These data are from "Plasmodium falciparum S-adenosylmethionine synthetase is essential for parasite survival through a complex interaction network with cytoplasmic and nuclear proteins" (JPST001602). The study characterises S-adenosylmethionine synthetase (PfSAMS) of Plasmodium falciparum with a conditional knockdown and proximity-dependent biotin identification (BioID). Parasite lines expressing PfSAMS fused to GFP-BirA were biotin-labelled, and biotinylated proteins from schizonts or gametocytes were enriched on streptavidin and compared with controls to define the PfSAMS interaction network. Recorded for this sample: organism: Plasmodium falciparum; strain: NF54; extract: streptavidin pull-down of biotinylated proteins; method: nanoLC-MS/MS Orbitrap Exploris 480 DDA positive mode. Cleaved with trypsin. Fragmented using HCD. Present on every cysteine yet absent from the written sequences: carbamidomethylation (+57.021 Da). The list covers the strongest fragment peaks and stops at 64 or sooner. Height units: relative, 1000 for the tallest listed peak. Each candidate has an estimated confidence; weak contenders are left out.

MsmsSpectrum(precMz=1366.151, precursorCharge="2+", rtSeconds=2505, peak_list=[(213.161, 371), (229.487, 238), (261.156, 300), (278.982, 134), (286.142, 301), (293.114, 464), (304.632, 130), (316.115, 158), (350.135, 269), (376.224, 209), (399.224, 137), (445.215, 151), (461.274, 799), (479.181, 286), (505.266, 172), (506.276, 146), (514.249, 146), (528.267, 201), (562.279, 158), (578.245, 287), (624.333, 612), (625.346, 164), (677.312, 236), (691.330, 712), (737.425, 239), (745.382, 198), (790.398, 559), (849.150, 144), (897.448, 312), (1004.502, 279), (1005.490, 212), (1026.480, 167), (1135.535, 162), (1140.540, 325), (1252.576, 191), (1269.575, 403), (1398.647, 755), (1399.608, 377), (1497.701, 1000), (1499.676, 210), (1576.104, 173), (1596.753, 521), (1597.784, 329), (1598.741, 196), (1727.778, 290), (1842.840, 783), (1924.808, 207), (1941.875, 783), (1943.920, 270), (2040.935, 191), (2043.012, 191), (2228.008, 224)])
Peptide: LVYEGEVVDMVVEENECLYSLNK
ID confidence: 0.99
Modified residues: only the fixed ones; Molecular formula: C119H187N27O42S2; Intensity explained: 72%; Cleavages seen: 19 of 22; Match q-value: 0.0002
Interpreted peaks: y2 at 261.156 | y4 at 461.274 | y5 at 624.333 | y6 at 737.425 | y7 at 897.448 | y8 at 1026.480 | y9 at 1140.540 | y10 at 1269.575 | y11 at 1398.647 | y12 at 1497.701 | y13 at 1596.753 | y14 at 1727.778 | y15 at 1842.840 | y16 at 1941.875 | y17 at 2040.935 | b2 at 213.161 | b3 at 376.224 | b4 at 505.266 | b5 at 562.279 | b6 at 691.330 | b7 at 790.398 | b9 at 1004.502 | b10 at 1135.535 | y10-17 at 1252.576 | internal-GEV at 286.142 | internal-YE at 293.114 | internal-EGE at 316.115 | internal-YEG at 350.135 | internal-VVDM at 445.215 | internal-YEGE at 479.181